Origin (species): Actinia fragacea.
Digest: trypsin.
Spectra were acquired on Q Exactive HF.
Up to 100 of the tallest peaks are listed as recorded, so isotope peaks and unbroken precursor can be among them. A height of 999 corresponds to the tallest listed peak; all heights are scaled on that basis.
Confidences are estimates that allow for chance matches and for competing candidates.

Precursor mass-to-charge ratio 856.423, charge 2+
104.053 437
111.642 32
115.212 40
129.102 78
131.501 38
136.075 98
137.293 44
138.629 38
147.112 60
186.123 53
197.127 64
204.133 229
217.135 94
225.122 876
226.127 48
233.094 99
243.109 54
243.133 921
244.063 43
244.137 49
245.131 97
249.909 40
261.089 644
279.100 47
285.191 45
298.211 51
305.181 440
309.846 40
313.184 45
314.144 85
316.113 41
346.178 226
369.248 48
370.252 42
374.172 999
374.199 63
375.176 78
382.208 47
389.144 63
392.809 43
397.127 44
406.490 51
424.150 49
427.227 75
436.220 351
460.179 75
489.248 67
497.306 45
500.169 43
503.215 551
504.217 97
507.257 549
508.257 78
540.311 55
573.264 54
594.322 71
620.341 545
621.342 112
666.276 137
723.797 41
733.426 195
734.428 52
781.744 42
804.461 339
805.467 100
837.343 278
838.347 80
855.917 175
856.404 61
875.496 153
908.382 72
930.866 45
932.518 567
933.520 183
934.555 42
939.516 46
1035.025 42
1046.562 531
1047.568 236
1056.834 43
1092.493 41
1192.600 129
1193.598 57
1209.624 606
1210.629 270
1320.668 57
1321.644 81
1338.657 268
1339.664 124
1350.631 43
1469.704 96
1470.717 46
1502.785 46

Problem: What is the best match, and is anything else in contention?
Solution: {"(ac)-SIMEYNGAAIIAMTGK": "firm, 99%"}

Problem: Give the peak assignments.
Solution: b_3 = 374.172, b_2 = 243.133, b_2-H2O = 225.122, internal ME = 261.089, y_12 = 1209.624, y_10 = 932.518, b_4 = 503.215, y_5 = 507.257, y_6 = 620.341, y_11 = 1046.562, y_3 = 305.181, immonium M = 104.053, y_4 = 436.220, y_8 = 804.461, b_7 = 837.343, y_12 iso1 = 1210.629, y_13 = 1338.657, y_11 iso1 = 1047.568, y_2 = 204.133, a_3 = 346.178, y_7 = 733.426, y_10 iso1 = 933.520, y_9 = 875.496, b_5 = 666.276, y_12-NH3 = 1192.600, y_13 iso1 = 1339.664, y_6 iso1 = 621.342, y_8 iso1 = 805.467, internal MT = 233.094, immonium Y = 136.075, internal IM = 245.131, b_4 iso1 = 504.217, y_14 = 1469.704, internal IM-CO = 217.135, internal NGAA = 314.144, y_13-NH3 = 1321.644, b_7 iso1 = 838.347, y_1-H2O = 129.102, y_5 iso1 = 508.257, b_3 iso1 = 375.176, b_8 = 908.382, y_5-H2O = 489.248, y_1 = 147.112, y_12-NH3 iso1 = 1193.598, internal NGA = 243.109, y_2-H2O = 186.123, y_7 iso1 = 734.428, internal AII = 298.211, internal MEY = 424.150, b_2 iso1 = 244.137, internal AAII = 369.248, b_2-H2O iso1 = 226.127, y_14 iso1 = 1470.717, internal GAAI = 313.184, b_10 = 1092.493

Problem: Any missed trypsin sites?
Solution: It has none.

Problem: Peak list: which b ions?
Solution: b2, b3, b4, b5, b7, b8 and b10.

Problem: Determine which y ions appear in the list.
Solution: y1, y2, y3, y4, y5, y6, y7, y8, y9, y10, y11, y12, y13 and y14.